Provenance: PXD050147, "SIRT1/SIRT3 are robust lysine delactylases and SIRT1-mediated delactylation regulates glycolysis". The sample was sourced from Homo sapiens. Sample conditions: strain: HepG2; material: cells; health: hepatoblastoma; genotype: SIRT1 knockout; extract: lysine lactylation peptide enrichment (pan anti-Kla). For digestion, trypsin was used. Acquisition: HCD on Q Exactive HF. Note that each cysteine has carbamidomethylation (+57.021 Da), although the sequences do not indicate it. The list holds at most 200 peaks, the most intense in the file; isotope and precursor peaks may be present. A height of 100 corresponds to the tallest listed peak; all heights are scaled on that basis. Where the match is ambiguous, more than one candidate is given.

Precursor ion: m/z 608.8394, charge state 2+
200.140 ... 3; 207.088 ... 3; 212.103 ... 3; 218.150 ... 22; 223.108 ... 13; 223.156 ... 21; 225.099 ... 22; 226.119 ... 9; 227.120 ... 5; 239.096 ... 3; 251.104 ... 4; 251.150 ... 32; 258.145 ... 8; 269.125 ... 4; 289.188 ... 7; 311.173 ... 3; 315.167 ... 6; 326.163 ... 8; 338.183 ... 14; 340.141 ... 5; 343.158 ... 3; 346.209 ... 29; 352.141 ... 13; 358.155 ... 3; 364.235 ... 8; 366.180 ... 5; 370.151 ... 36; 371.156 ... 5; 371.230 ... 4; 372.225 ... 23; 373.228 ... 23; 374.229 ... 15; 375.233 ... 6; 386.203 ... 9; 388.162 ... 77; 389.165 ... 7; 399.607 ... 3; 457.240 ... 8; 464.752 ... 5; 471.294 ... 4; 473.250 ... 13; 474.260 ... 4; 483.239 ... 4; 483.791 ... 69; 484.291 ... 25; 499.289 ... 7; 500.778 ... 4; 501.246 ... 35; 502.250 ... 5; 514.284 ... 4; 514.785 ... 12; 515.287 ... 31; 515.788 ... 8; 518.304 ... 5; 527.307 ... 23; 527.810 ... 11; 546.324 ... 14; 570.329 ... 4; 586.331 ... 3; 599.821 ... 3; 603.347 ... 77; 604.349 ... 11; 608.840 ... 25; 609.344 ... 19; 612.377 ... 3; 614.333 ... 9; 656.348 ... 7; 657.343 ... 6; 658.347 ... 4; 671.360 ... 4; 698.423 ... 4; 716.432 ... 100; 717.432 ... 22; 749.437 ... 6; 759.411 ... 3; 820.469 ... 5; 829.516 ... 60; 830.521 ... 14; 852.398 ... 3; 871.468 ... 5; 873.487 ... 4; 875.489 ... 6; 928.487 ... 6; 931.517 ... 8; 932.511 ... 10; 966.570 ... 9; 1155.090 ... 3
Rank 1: YSHLIGK[Lactyl]GAAK - very likely
Modified residues: lactylation on K7
Formula: C55H89N15O16
Theoretical neutral mass: 1215.6612 Da
Precursor error: +2.5 ppm
Cleavages seen: 9 of 10
Protein match: Sperm-associated antigen 7 (SPAG7, O75391)
Measured neutral mass: 1215.664 Da
Fragment ions: 218.150 is y2 | 289.188 is y3 | 346.209 is y4 | 546.324 is y5 | 603.347 is y6 | 716.432 is y7 | 829.516 is y8 | 966.570 is y9 | 483.791 is y9^2 | 527.307 is y10^2 | 251.104 is b2 | 388.162 is b3 | 501.246 is b4 | 614.333 is b5 | 871.468 is b7 | 928.487 is b8 | 464.752 is b8^2 | 200.140 is y2-H2O | 518.304 is y10-H2O^2 | 370.151 is b3-H2O | 483.239 is b4-H2O | 223.108 is a2 | 473.250 is a4 | 608.840 is precursor^2 | 207.088 is internal-SH-H2O | 223.156 is internal-HL-CO | 225.099 is internal-SH | 251.150 is internal-HL | 258.145 is internal-GK[Lactyl] | 315.167 is internal-GK[Lactyl]G | 338.183 is internal-SHL | 364.235 is internal-HLI | 371.230 is internal-IGK[Lactyl] | 386.203 is internal-GK[Lactyl]GA | 371.156 is b3-H2O isotope | 389.165 is b3 isotope | 484.291 is y9^2 isotope | 502.250 is b4 isotope | 527.810 is y10^2 isotope | 604.349 is y6 isotope | 609.344 is precursor^2 isotope | 717.432 is y7 isotope | 830.521 is y8 isotope